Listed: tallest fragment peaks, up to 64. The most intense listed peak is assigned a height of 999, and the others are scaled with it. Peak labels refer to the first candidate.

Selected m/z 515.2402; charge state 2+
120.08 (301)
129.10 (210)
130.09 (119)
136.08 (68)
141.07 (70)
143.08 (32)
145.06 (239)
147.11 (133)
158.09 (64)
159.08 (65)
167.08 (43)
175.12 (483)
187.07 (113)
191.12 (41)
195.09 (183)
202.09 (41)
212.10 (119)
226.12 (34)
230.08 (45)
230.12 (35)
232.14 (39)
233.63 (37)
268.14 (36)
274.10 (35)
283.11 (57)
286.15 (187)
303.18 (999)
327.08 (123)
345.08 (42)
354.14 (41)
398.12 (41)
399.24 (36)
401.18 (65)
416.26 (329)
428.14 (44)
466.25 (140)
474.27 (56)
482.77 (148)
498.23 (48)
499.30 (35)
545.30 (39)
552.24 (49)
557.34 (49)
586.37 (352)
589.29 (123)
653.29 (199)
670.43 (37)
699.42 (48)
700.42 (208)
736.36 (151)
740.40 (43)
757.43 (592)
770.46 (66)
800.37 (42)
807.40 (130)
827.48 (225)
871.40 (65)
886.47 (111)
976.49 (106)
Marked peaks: 120.08 (imm(F)), 141.07 (b(2)-H2O), 158.09 (y(1)-NH3), 159.08 (b(2)), 175.12 (y(1)), 212.10 (b(3)-H2O), 230.12 (b(3)), 286.15 (y(2)-H2O), 552.24 (y(4)), 589.29 (y(5)-CH4SO), 653.29 (y(5)), 736.36 (y(6)-CH4SO), 800.37 (y(6)), 807.40 (y(7)-CH4SO), 871.40 (y(7))
Proposed peptides:
#1 GTAFTM[Oxidation]TER, 99%
Modified residues: oxidation on M6; Matched intensity: 27%; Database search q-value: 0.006; From protein: NAD-dependent malic enzyme 1, mitochondrial (NAD-ME1, Q9SIU0); Taxon: Arabidopsis thaliana; Observed mass: 1028.466 Da; Order not shown by the fragments: G1-T2, M6-E8

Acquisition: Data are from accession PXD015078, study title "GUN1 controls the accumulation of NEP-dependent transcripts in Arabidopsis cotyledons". The sample analysed here came from Arabidopsis thaliana. Recorded for this sample: strain: Col-0; genotype: wild type; material: seedlings (cotyledons); treatment: lincomycin; time: 6 days after sowing; extract: soluble protein fraction. The proteins had been digested by trypsin. MS instrument: Q Exactive.